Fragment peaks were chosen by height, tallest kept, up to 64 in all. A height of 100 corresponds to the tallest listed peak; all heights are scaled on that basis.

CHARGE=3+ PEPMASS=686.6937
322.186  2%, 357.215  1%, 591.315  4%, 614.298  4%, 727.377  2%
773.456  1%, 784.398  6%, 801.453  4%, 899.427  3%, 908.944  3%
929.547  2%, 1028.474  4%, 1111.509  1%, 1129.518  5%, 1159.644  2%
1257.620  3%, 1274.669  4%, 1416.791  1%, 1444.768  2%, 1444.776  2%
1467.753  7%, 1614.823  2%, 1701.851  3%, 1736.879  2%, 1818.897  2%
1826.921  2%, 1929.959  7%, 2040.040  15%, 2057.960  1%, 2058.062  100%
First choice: KLDSFPLKTEN(deam)GIYEFR
Estimated confidence: 99%
Competing matches: -
Modified residues: deamidation on N11 | Molecular formula: C95H144N22O29 | Error: +6.0 ppm | Share of listed intensity explained: 88% | Bond coverage: 13 of 16 | Organism: Chryseobacterium nematophagum | Order not shown by the fragments: P6-L7, Y14-E15, F16-R17
Interpreted peaks: 2058.062 precursor | 1929.959 y16 | 1467.753 y12 | 784.398 y6 | 1129.518 y9 | 801.453 b7 | 1274.669 b11 | 1028.474 y8 | 614.298 y4 | 591.315 b5 | 908.944 y15^2+ | 899.427 y7 | 1701.851 y14 | 1257.620 y10 | 929.547 b8 | 1614.823 y13 | 322.186 y2 | 727.377 y5 | 1444.768 b13 | 1736.879 b15 | 1159.644 b10 | 1111.509 y9-H2O | 773.456 a7 | 357.215 b3

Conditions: Taxonomy: Chryseobacterium nematophagum. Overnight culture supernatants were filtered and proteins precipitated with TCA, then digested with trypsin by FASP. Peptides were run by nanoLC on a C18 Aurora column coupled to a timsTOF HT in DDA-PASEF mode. Conditions of this sample: material: culture supernatant (secreted proteins); genotype: wild type; time: overnight culture; extract: TCA precipitation. Digestion protease: trypsin. Instrument = timsTOF HT.